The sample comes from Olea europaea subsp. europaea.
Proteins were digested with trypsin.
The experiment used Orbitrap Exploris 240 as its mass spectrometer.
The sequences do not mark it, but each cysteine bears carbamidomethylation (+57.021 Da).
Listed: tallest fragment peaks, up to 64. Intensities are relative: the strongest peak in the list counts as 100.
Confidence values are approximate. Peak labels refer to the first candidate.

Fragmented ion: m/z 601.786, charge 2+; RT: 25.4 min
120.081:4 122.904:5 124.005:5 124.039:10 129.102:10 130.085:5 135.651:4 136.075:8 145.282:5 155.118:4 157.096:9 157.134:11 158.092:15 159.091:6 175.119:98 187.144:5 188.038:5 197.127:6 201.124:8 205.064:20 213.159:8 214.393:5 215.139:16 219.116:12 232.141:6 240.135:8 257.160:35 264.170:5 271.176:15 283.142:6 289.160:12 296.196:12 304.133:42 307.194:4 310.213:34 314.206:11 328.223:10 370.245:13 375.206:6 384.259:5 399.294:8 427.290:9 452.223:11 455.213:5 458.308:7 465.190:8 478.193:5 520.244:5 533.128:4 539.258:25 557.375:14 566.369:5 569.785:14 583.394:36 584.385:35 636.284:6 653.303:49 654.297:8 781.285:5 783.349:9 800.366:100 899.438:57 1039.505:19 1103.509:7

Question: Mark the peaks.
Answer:
175.119 → y1
232.141 → y2
289.160 → y3
452.223 → y4
539.258 → y5
653.303 → y6
800.366 → y7
899.438 → y8
1103.509 → y10
157.096 → b2
304.133 → b3
158.092 → y1-NH3
636.284 → y6-NH3
783.349 → y7-NH3
240.135 → b3-CH4SO
129.102 → a2
569.785 → prec-CH4SO^2+
205.064 → internal GM[+15.9949]
120.081 → imm(F)
136.075 → imm(Y)

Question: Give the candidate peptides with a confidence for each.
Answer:
1. VGM[+15.9949]VFNSYGGR (confidence 0.99)